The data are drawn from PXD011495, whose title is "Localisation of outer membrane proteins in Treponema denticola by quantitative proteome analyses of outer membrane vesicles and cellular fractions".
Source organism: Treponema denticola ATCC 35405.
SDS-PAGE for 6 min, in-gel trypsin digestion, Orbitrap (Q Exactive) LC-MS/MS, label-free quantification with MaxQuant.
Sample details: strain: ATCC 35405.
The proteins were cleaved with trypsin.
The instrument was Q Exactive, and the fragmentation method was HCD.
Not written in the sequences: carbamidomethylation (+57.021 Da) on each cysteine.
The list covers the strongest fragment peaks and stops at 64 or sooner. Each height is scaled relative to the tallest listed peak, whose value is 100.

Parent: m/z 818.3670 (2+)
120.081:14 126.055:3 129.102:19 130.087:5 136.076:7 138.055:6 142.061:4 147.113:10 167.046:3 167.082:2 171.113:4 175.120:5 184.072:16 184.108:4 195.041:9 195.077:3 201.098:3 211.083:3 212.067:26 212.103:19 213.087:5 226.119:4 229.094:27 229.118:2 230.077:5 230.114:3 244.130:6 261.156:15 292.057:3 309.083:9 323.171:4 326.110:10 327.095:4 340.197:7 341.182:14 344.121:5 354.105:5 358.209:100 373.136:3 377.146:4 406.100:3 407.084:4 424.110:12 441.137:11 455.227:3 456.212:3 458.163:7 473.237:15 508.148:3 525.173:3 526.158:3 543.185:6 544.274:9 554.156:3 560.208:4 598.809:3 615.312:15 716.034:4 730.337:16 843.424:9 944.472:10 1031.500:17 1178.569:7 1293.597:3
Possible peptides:
* NNNDFSTIDAADPNK, 99%
Monoisotopic mass: 1634.7172 Da
Mass error: +1.3 ppm
Matched intensity: 75%
Annotated peaks: 358.209 is y3; 229.094 is b2; 212.067 is b2-NH3; 212.103 is PN internal; 129.102 is y1-H2O; 1031.500 is y10; 730.337 is y7; 615.312 is y6; 261.156 is y2; 473.237 is y4; 120.081 is immonium F; 341.182 is y3-NH3; 441.137 is b4-NH3; 944.472 is y9; 147.113 is y1; 326.110 is b3-NH3; 843.424 is y8; 544.274 is y5; 458.163 is b4; 340.197 is y3-H2O; 1178.569 is y11; 244.130 is y2-NH3; 213.087 is DP internal; 344.121 is NND internal; 230.077 is ND internal; 130.087 is y1-NH3; 377.146 is NDF internal; 184.108 is PN-CO internal; 211.083 is b2-H2O; 1293.597 is y12; 201.098 is a2; 373.136 is DAAD internal; 455.227 is y4-H2O; 456.212 is y4-NH3; 229.118 is ID internal